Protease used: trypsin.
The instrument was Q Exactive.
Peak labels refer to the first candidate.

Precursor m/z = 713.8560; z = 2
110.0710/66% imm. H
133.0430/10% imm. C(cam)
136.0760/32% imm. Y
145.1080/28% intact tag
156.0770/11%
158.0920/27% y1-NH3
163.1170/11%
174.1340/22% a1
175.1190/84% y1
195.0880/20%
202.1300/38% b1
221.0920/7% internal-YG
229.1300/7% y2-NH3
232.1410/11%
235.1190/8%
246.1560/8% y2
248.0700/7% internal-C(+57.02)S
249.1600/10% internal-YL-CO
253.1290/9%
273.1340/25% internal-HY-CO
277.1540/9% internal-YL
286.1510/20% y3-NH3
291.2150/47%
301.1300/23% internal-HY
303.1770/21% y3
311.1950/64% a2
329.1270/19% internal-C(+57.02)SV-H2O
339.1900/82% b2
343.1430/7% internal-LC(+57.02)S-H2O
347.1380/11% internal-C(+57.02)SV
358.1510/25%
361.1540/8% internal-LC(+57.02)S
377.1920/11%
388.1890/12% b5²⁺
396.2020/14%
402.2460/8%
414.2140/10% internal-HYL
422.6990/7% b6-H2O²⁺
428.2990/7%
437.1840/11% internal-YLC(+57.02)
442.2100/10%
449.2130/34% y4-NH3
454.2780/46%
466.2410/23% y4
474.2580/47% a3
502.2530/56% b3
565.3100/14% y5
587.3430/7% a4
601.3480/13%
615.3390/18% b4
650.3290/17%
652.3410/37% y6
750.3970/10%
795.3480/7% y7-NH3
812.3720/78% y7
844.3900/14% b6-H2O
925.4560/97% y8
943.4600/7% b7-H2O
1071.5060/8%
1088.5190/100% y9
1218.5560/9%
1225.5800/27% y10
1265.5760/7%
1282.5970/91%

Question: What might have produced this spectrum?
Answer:
- (+144.10)-GHYLC(+57.02)SVYGAR, probability 99%

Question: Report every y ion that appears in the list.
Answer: y1, y2, y3, y4, y5, y6, y7, y8, y9 and y10.

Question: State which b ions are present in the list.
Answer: b1, b2, b3, b4 and b5.